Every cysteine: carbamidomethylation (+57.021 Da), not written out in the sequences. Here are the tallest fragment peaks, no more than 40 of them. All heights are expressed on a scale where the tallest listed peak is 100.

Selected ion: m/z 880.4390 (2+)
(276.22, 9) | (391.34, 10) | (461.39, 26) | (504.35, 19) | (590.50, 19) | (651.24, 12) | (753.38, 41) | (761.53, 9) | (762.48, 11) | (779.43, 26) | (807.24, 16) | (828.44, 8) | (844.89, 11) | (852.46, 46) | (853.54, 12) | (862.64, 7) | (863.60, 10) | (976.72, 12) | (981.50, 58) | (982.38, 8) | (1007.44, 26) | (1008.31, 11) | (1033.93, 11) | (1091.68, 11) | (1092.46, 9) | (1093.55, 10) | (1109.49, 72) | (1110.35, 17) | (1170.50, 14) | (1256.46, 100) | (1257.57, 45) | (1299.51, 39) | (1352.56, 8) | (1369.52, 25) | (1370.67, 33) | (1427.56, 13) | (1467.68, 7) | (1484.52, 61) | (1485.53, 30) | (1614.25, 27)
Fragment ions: b2 276.22, b3 391.34, y4 461.39, b4 504.35, y5 590.50, b5 651.24, y6 753.38, b6-H2O 761.53, b6-NH3 762.48, b6 779.43, y13²⁺ or b13²⁺ 807.24, y7 852.46, y7 13C 853.54, y8 981.50, y8 13C 982.38, b8 1007.44, b8 13C 1008.31, y9 1109.49, y9 13C 1110.35, b9 1170.50, y10 1256.46, y10 13C 1257.57, b10 1299.51, b11-H2O or y11-NH3 1352.56, y11 1369.52, b11 1370.67, b12 1427.56, y12-NH3 1467.68, y12 1484.52, y12 13C 1485.53
Candidates:
1) FKDIFQEVYEAGWK: confident
PTMs: none
Matched intensity: 88%
Backbone bonds with an ion: 11 of 13
Protein match: Isocitrate dehydrogenase [NADP] (Os01g0654500, A0A8J8XY43)
Position in protein: 223-236
Species: Oryza sativa
Precursor neutral mass: 1758.863 Da
Order not fixed by the main ion series: F1-K2, W13-K14

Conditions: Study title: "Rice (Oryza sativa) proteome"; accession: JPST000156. The sample analysed here came from Oryza sativa. The sample: material: undifferentiated cultured cells; extract: tryptic digest. The enzyme used for digestion was trypsin. Acquisition was done on LTQ Orbitrap. Fragments were measured at unit resolution, so match them within 0.5 m/z.